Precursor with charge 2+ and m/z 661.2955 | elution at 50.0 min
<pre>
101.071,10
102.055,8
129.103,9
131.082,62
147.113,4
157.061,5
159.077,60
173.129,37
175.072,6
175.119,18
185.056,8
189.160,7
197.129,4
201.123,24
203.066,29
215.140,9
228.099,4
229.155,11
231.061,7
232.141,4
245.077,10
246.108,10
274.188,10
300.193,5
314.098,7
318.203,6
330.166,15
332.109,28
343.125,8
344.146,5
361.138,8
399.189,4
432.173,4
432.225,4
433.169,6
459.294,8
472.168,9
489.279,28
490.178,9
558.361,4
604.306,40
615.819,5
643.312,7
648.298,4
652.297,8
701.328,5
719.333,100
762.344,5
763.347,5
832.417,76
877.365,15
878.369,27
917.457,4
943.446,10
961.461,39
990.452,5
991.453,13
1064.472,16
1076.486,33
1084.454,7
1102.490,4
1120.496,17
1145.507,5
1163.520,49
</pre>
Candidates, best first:
  SASDELDDSQVR | 99%
Mods: none | Monoisotopic mass: 1320.5794 Da | Precursor mass error: -2.2 ppm | Share of listed intensity explained: 70% | Bonds covered: 9 of 11 | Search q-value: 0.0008 | Measured neutral mass: 1320.576 Da | Residues whose order the peaks leave open: S1-A2, S9-Q10
Matched peaks: 101.07 [imm Q], 102.06 [imm E], 131.08 [a_2], 159.08 [b_2], 175.07 [int. SD-CO], 175.12 [y_1], 185.06 [int. SD-H2O], 203.07 [int. SD], 228.10 [b_3-H2O], 231.06 [int. DD], 245.08 [int. DE], 246.11 [b_3], 274.19 [y_2], 314.10 [int. SDE-H2O], 332.11 [int. SDE], 343.13 [b_4-H2O], 344.15 [int. LDD], 361.14 [b_4], 472.17 [b_5-H2O], 489.28 [y_4], 490.18 [b_5], 604.31 [y_5], 652.30 [p-H2O²⁺], 701.33 [y_6-H2O], 719.33 [y_6], 832.42 [y_7], 943.45 [y_8-H2O], 961.46 [y_8], 1076.49 [y_9], 1145.51 [y_10-H2O], 1163.52 [y_10]

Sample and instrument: Conditions of this sample: organism: Gallus gallus; fraction: high-pH fraction 7. Digestion was done with trypsin. Spectra from Q Exactive, fragmentation method HCD.